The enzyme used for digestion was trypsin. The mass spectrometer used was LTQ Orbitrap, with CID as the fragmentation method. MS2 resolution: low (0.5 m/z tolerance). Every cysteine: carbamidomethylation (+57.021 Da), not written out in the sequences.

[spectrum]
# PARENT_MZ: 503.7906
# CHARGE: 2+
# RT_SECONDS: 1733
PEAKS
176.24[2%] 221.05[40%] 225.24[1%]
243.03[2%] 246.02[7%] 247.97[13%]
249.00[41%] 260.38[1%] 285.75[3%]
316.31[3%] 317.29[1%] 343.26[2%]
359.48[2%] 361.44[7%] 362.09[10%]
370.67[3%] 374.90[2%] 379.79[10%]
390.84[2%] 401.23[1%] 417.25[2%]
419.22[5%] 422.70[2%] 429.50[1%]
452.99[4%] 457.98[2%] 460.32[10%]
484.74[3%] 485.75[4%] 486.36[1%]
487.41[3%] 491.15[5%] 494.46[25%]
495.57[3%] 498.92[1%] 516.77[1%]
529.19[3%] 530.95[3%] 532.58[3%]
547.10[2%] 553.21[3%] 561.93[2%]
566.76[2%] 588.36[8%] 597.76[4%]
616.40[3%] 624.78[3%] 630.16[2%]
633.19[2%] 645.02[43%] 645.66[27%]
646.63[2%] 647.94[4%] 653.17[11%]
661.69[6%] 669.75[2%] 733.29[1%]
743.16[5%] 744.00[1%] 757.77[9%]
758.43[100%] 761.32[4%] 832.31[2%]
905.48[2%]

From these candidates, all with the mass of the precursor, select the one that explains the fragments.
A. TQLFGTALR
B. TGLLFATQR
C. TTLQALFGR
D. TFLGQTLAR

Select D (TFLGQTLAR). A count of matched b and y ions gives 8 for A, 4 for B, 4 for C and 16 for D.

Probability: 99%
Identified fragments:
221.05: a2
246.02: y2
249.00: b2
362.09: b3
379.79: y7^2+
419.22: b4
460.32: y4
494.46: precursor-H2O^2+
529.19: b5-H2O
547.10: b5
588.36: y5
645.02: y6
758.43: y7
761.32: b7